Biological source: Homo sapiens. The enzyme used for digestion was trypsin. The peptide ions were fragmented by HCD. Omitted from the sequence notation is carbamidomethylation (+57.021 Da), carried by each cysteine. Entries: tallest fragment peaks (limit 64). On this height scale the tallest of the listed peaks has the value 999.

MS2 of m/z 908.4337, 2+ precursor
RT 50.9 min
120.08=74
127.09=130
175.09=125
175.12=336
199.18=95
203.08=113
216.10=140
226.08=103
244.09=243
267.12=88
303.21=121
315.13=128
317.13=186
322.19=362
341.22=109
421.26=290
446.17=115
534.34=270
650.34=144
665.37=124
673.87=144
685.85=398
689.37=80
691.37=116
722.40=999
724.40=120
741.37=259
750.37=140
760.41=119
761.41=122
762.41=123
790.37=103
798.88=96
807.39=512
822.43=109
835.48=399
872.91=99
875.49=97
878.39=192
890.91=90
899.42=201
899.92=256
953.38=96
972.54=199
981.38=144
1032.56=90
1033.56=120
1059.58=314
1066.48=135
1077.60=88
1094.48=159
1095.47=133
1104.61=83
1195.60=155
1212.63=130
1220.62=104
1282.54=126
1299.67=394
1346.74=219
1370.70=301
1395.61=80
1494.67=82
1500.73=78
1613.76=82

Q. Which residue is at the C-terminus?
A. R (arginine).

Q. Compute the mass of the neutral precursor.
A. M = (m/z − 1.00728) × 2 = 1814.853 Da.

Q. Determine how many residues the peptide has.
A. Number of residues: 16.

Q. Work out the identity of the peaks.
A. [(175.12, "y1 +R"), (322.19, "y2 +F"), (421.26, "y3 +V"), (534.34, "y4 +L"), (665.37, "y5 +M"), (722.40, "y6 +G"), (835.48, "y7 +L"), (972.54, "y8 +H"), (1059.58, "y9 +S"), (1212.63, "y10 +H[+15.9949]"), (1299.67, "y11 +S"), (650.34, "y11(2+)"), (1370.70, "y12 +A"), (685.85, "y12(2+)"), (750.37, "y13(2+) +E"), (1613.76, "y14 +N"), (807.39, "y14(2+)"), (872.91, "y15(2+) +M"), (203.08, "b2 +AM"), (317.13, "b3 +N"), (446.17, "b4 +E"), (981.38, "b9"), (1094.48, "b10 +L"), (1282.54, "b12 +GM"), (1395.61, "b13 +L"), (1494.67, "b14 +V"), (1195.60, "y10-NH3"), (741.37, "y13-H2O(2+)"), (798.88, "y14-NH3(2+)"), (175.09, "a2"), (1066.48, "a10"), (899.42, "p-H2O(2+)"), (899.92, "p-NH3(2+)"), (216.10, "internal NE-CO"), (226.08, "internal NE-H2O"), (244.09, "internal NE"), (315.13, "internal NEA"), (120.08, "F immonium")]

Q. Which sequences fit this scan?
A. AMNEASH[+15.9949]SHLGMLVFR (0.99)

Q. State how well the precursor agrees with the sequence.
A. The theoretical value, m/z 908.4351, yields a relative error of -1.5 ppm.

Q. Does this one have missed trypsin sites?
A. Missed cleavages: none.

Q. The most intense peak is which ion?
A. The m/z 722.40 peak is y6, meaning the last 6 residues (GMLVFR), charge 1+.